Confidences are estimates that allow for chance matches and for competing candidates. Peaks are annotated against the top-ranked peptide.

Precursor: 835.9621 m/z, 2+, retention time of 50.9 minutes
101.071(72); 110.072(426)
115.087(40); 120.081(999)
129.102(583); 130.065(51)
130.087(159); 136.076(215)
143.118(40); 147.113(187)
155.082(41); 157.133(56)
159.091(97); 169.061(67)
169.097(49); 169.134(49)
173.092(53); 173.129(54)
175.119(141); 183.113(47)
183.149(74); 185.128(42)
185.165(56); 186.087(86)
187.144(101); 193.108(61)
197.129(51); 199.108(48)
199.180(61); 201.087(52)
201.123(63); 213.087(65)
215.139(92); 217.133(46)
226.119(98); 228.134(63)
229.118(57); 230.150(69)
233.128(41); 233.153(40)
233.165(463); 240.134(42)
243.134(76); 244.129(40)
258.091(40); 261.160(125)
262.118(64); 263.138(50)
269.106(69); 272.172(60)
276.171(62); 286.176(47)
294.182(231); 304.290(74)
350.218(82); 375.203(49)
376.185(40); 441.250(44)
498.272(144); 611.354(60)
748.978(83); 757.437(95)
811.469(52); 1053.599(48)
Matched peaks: y(1) +K at 147.113, y(2) +F at 294.182, y(3) +F at 441.250, y(4) +G at 498.272, y(5) +I at 611.354, y(7) +TV at 811.469, y(9) +EI at 1053.599, b(2) +FI at 261.160, b(3) +N at 375.203, y(1)-H2O at 129.102, y(1)-NH3 at 130.087, y(2)-H2O at 276.171, a(2) at 233.165, imm. F at 120.081
Possible peptides:
- FINDKEITVIGFFK - 0.99
Elemental formula: C81H123N17O21
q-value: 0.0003

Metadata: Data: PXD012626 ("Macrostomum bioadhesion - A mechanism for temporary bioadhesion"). The sample comes from Macrostomum lignano. Sample conditions: strain: DV1. Enzyme used for proteolysis: trypsin. Recorded with HCD fragmentation (instrument: Q Exactive).